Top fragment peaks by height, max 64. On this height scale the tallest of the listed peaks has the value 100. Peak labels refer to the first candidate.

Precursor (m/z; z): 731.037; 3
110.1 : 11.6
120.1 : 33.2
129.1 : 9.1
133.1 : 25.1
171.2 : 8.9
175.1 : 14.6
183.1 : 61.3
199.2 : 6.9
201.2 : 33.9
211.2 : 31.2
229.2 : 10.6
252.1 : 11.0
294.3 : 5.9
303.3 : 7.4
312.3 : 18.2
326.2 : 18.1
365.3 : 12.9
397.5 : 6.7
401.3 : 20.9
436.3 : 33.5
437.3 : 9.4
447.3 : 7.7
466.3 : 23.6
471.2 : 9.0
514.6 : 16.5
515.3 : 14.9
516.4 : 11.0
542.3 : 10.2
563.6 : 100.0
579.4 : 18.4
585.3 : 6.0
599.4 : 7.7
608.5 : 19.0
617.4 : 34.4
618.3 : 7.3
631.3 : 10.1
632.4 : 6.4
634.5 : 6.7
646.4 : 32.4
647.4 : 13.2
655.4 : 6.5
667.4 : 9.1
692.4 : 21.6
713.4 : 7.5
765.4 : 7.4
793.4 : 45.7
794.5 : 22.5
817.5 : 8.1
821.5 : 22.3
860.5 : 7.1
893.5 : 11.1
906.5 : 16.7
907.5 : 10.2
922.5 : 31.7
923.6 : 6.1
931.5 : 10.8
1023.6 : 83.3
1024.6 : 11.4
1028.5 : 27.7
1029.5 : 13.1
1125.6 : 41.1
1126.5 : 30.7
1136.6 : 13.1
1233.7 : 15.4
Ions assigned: {"175.1": "y1+ +R", "401.3": "y3+ +LL", "201.2": "y3++", "516.4": "y4+ +D", "631.3": "y5+ +D", "817.5": "y7+ +AD", "931.5": "y8+ +N", "466.3": "y8++", "1028.5": "y9+ +P", "1125.6": "y10+ +P", "563.6": "y10++", "252.1": "b2+ +HN", "365.3": "b3+ +I", "183.1": "b3++", "436.3": "b4+ +A", "646.4": "b6+ +PI", "793.4": "b7+ +F", "397.5": "b7++", "906.5": "b8+ +I", "634.5": "y11-H2O++", "765.4": "a7+", "110.1": "immonium H", "120.1": "immonium F", "437.3": "b4+ M+1", "647.4": "b6+ M+1", "794.5": "b7+ M+1", "907.5": "b8+ M+1", "1029.5": "y9+ M+1", "1126.5": "y10+ M+1"}
Best candidate: HNIAPIFIC(+57.02)PPNADDDLLR, high
Mods: carbamidomethylation on C9 | Molecular formula: C97H151N27O29S | Calculated monoisotopic mass: 2190.0892 Da | Bond coverage: 14 of 18 | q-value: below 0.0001

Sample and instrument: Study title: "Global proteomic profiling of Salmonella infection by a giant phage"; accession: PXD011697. Sample details: organism: Salmonella enterica serovar Typhimurium; material: cells; medium: M9CA medium with glucose. The sample was digested using trypsin. MS instrument: Orbitrap Fusion Lumos. MS2 resolution: low (0.5 m/z tolerance).